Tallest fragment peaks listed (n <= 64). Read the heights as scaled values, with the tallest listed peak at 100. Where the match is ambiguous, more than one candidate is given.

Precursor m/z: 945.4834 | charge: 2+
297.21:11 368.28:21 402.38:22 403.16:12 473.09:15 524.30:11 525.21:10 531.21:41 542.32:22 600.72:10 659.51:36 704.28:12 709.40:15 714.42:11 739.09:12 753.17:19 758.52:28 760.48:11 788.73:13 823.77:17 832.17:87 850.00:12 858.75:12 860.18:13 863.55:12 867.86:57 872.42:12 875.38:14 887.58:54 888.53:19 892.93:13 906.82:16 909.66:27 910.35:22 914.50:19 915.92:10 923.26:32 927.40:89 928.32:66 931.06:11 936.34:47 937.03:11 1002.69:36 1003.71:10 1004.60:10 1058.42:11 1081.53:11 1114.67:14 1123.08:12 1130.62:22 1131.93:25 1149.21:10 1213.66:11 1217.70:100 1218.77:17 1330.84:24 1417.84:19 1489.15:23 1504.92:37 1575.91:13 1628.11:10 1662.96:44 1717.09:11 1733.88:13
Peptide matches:
1) [Carbamidomethyl]-VASASSLSQDEVKELNR, 90%
Formula: C77H132N24O31; Source protein: HTH-type transcriptional regulator MgrA (mgrA, P0C1S0); Order not shown by the fragments: L15-R17
Fragment matches:
y10 1217.70
y15^2 832.17
y16^2 867.86
y7 887.58
prec-H2O^2 936.34
y15 1662.96
y4 531.21
y13 1504.92
y8 1002.69
y5 659.51
y6 758.52
y11 1330.84
y9 1130.62
b6-H2O 542.32
y3 402.38
b4-H2O 368.28
y12 1417.84
y13^2 753.17
y10 13C 1218.77
y12^2 709.40
b11-H2O 1114.67
y14^2 788.73
y14 1575.91
y16 1733.88
b16^2 or y16-H2O^2 858.75
b12-H2O 1213.66
b3-H2O 297.21
b8 760.48
y8 13C 1003.71

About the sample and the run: Organism of origin: Staphylococcus aureus subsp. aureus str. Newman. Conditions of this sample: strain: Newman; material: cells; medium: chemically defined medium without methionine; treatment: methionine addition after methionine deprivation; dose: 10 mM methionine; time: 60 min after methionine addition; method: Orbitrap Elite, label-free. The sample was digested using trypsin. Dissociation method: CID. Low-resolution MS/MS; allow 0.5 m/z on fragment masses.